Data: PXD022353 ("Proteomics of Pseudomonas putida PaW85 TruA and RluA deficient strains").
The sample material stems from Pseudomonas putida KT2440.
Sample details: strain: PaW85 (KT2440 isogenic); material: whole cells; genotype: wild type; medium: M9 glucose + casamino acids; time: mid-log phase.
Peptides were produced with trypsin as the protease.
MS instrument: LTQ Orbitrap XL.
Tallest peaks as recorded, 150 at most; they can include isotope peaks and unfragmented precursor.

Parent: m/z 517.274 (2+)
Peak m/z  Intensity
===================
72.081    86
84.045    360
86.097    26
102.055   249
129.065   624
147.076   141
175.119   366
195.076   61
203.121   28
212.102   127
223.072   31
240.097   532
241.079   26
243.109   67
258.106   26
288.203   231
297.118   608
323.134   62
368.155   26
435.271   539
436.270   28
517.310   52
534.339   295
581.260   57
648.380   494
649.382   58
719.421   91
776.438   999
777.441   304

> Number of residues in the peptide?
Length: 9 residues.

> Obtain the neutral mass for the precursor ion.
Taking the proton mass 1.00728 off the m/z and then multiplying by 2 gives 1032.533 Da.

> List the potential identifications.
EQGANVFLR
Confidence: near certain, 99%

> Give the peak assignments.
72.08 [Imm-V]; 84.05 [Imm-E-H2O]; 86.10 [Imm-L/I]; 102.06 [a_1]; 129.07 [int GA]; 175.12 [y_1]; 240.10 [b_2-H2O]; 241.08 [b_2-NH3]; 243.11 [int GAN]; 258.11 [b_2]; 288.20 [y_2]; 297.12 [b_3-H2O]; 368.16 [b_4-H2O]; 435.27 [y_3]; 436.27 [y_3 isotope]; 534.34 [y_4]; 581.26 [b_6-H2O]; 648.38 [y_5]; 649.38 [y_5 isotope]; 719.42 [y_6]; 776.44 [y_7]; 777.44 [y_7 isotope]

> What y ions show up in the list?
y1, y2, y3, y4, y5, y6 and y7.

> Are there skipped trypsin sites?
Missed sites: 0.

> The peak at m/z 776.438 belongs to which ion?
Peak m/z 776.438 -> y_7: the last 7 residues (GANVFLR), charge 1+.

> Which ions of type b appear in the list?
b2.